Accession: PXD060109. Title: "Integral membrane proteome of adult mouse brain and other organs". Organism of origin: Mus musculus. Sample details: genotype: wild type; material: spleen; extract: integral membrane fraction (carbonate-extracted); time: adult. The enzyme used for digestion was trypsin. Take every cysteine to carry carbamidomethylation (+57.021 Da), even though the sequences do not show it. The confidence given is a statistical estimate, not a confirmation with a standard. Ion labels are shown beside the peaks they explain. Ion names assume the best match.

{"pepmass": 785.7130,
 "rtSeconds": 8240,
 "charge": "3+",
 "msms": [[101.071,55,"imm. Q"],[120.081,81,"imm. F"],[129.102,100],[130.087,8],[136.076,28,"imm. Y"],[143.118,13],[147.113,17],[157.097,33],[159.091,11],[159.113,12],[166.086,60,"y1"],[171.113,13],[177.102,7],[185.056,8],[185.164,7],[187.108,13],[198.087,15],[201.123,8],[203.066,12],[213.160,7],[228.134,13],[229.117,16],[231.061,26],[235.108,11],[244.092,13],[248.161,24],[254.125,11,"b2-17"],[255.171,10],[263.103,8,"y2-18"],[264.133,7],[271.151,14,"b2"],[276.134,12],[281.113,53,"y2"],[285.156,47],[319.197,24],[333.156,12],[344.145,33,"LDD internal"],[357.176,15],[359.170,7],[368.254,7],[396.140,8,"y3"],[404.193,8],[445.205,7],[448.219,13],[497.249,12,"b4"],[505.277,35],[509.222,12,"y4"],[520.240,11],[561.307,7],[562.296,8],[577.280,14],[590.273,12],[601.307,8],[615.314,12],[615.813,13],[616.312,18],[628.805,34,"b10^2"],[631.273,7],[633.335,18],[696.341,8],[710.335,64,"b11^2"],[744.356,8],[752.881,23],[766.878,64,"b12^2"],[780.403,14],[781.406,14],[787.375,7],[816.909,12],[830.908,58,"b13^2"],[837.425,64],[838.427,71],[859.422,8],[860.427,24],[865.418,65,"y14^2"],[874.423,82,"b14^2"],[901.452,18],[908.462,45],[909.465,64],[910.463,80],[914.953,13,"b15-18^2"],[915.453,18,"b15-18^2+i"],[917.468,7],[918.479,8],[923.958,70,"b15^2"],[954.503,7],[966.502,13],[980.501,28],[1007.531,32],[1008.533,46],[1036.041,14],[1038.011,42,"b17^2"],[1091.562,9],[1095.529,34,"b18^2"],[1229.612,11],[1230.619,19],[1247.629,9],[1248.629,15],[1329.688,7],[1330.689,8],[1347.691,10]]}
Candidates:
1. NRPEERPTFEYIQSVLDDF (confident)
Mods: none | Theoretical neutral mass: 2354.1179 Da | Precursor mass error: -0.3 ppm | Bonds covered: 12 of 18 | Protein: Tyrosine-protein kinase HCK (Hck, P08103) | Position in protein: 494-512 | Organism: Mus musculus | Measured neutral mass: 2354.117 Da | Order not fixed by the main ion series: N1-R2, P3-E4, R6-E10